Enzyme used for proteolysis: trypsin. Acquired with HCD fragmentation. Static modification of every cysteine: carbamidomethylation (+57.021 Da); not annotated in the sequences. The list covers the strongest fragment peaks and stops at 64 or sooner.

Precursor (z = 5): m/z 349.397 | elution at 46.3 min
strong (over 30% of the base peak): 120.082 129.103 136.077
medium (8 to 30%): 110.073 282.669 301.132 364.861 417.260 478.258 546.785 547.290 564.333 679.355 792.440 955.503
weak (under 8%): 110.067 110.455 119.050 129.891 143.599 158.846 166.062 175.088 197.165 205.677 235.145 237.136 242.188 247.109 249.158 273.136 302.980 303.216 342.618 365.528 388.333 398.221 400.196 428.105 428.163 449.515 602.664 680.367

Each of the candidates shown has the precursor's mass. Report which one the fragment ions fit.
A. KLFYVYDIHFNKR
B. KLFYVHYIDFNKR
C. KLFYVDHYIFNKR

B fits best.

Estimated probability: 0.99
Peak labels:
110.073	Imm-H
120.082	Imm-F
136.077	Imm-Y
143.599	y2-NH3++
237.136	int VH
242.188	b2
273.136	int HY-CO
282.669	y4++
301.132	int HY
303.216	y2
364.861	y8+++
417.260	y3
478.258	y7++
546.785	y8++
547.290	y8++ 13C
564.333	y4
679.355	y5
792.440	y6
955.503	y7